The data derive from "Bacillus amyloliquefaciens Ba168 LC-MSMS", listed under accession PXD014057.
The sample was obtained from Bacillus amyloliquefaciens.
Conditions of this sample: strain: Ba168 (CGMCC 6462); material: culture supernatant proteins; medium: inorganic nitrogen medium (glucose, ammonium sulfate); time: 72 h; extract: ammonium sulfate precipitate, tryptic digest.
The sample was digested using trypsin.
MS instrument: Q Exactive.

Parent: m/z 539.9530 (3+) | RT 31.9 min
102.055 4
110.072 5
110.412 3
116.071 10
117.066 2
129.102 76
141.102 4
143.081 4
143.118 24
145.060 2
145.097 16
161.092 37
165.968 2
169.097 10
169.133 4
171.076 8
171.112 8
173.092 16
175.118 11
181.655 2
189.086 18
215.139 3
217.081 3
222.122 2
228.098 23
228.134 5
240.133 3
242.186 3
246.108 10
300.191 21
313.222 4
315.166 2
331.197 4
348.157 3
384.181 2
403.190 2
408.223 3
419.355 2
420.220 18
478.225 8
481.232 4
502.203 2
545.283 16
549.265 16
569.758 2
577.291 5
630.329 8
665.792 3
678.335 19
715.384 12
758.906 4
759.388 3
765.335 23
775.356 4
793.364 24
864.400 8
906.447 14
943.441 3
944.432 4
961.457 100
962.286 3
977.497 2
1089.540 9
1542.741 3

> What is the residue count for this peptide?
16 residues.

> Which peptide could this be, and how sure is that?
TSGIGIKPVSEEGTSR
Certainty: 99%

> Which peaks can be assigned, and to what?
| m/z | ion |
|---|---|
| 175.118 | y1 |
| 420.220 | y4 |
| 549.265 | y5 |
| 765.335 | y7 |
| 864.400 | y8 |
| 961.457 | y9 |
| 481.232 | y9²⁺ |
| 1089.540 | y10 |
| 545.283 | y10²⁺ |
| 630.329 | y12²⁺ |
| 715.384 | y14²⁺ |
| 758.906 | y15²⁺ |
| 189.086 | b2 |
| 246.108 | b3 |
| 403.190 | y4-NH3 |
| 943.441 | y9-H2O |
| 944.432 | y9-NH3 |
| 171.076 | b2-H2O |
| 228.098 | b3-H2O |
| 161.092 | a2 |
| 117.066 | internal SG-CO |
| 143.118 | internal GI-CO |
| 145.060 | internal SG |
| 171.112 | internal GI |
| 217.081 | internal SE |
| 228.134 | internal GIG |
| 242.186 | internal IK |
| 315.166 | internal SGIG |
| 102.055 | immonium E |

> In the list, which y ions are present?
y1, y4, y5, y7, y8, y9, y10, y12, y14 and y15.